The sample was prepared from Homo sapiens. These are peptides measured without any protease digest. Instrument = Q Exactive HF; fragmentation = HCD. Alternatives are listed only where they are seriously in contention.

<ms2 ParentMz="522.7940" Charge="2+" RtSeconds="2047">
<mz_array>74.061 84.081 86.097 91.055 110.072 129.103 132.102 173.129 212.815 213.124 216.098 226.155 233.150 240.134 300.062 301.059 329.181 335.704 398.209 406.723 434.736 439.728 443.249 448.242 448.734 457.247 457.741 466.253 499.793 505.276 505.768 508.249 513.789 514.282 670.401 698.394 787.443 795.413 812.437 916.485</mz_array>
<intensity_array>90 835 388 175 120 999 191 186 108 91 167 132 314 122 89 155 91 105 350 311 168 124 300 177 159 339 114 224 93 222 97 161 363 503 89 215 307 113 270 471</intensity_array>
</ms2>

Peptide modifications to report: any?
None to report.

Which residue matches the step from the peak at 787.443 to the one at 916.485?
A gap of 129.042 fits glutamate (E), residue mass 129.043.

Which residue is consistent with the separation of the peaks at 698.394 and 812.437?
For a gap of 114.043, the match is asparagine (N), with residue mass 114.043.

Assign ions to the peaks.
74.061 T immonium, 84.081 K-NH3 immonium, 86.097 L/I immonium, 132.102 y1, 216.098 int. NT, 233.150 y2, 240.134 b2-H2O, 329.181 y3-H2O, 398.209 b7-NH3 2+, 406.723 b7 2+, 443.249 y4-NH3, 448.242 b8-H2O 2+, 448.734 b8-NH3 2+, 457.247 b8 2+, 513.789 precursor-H2O 2+, 514.282 precursor-NH3 2+, 670.401 a6, 698.394 b6, 787.443 y7, 795.413 b7-NH3, 812.437 b7, 916.485 y8

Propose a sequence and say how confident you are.
KENRGINTL (99%)

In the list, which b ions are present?
b6, b7 and b8.

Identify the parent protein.
Kinesin-like protein KIF11 (KIF11, P52732), residues 1022 to 1030.

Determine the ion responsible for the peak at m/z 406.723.
Identity of m/z 406.723: b7 2+ - the first 7 residues (KENRGIN), charge 2+.